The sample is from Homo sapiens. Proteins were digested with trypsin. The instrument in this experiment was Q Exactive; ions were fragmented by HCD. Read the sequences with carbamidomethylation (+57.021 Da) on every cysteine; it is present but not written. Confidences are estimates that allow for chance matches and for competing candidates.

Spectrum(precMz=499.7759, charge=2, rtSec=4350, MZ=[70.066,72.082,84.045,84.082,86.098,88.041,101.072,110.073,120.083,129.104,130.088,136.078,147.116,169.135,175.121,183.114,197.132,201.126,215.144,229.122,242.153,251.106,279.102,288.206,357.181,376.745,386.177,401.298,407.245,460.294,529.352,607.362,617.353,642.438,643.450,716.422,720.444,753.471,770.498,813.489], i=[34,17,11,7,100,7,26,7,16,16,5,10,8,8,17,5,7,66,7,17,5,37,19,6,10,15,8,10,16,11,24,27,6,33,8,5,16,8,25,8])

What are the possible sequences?
DYLFTLAR, 0.98

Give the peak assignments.
imm(L/I) 86.098, a2 251.106, y5 607.362, b2 279.102, y1 175.121, y6 720.444, imm(F) 120.083, y4 460.294, imm(Y) 136.078, a1 88.041

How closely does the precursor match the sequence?
We calculate m/z 499.7689, so the error is +14.0 ppm.

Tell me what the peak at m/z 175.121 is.
mz=175.121; ion=y1; description=the last residue (R), charge 1+

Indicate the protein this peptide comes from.
Corrinoid adenosyltransferase MMAB (MMAB, Q96EY8), residues 218 to 225.

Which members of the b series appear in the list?
b2.